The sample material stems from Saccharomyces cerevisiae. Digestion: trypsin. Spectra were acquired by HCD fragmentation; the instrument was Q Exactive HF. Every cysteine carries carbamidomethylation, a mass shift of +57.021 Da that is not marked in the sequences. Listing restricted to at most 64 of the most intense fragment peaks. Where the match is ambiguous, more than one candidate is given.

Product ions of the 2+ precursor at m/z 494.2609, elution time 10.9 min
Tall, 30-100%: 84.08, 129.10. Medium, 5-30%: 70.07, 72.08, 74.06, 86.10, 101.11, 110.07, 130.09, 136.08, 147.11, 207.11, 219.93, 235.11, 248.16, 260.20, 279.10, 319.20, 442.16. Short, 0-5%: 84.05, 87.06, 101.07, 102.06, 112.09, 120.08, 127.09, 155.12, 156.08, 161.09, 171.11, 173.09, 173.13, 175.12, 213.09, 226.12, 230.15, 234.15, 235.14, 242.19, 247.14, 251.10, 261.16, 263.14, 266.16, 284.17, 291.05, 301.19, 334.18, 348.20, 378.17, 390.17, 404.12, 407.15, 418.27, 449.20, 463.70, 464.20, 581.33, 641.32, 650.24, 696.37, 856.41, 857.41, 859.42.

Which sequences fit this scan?
KYDYVATK
Confidence: 0.99

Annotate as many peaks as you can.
{"immonium K-NH3": 84.08, "y1-H2O": 129.10, "y1": 147.11, "immonium Y": 136.08, "y1-NH3": 130.09, "y3": 319.20, "y2": 248.16, "immonium V": 72.08, "internal-YDY": 442.16, "immonium T": 74.06, "a1": 101.11, "internal-DYV": 378.17, "y2-H2O": 230.15, "y7": 859.42, "y4": 418.27, "b3-NH3": 390.17, "internal-DYVA": 449.20, "y5": 581.33, "y3-H2O": 301.19, "internal-YVA": 334.18}